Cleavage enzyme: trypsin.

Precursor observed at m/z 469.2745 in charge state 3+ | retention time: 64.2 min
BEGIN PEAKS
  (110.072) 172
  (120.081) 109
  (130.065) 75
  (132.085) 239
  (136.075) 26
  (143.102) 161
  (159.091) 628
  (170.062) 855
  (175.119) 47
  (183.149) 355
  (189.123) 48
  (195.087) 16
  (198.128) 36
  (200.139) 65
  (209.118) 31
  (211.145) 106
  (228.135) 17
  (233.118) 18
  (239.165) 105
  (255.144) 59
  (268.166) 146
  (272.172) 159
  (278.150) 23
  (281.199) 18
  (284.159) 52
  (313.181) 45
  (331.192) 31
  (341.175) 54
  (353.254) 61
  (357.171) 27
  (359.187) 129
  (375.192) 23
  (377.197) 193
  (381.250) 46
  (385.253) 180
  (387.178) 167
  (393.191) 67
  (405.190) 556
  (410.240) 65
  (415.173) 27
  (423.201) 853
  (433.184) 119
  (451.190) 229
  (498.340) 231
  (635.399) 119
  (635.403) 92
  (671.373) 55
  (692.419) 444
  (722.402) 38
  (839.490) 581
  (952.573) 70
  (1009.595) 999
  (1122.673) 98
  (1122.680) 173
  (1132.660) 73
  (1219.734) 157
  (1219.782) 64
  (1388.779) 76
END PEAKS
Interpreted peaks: y1 +R 175.119, y2 +P 272.172, y3 +L 385.253, y4 +L 498.340, y5 +H 635.399, y6 +G 692.419, y7 +F 839.490, y8 +L 952.573, y9 +G 1009.595, y10 +I 1122.680, y11 +P 1219.734, y2-NH3 255.144, internal PI-CO 183.149, internal GH 195.087, internal PI 211.145, internal PIG 268.166, internal PIGL 381.250, immonium H 110.072, immonium F 120.081, immonium W 159.091
Call: WPIGLFGHLLPR (confidence 99%)
Explained intensity: 49%
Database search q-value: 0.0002
Order taken from the database: none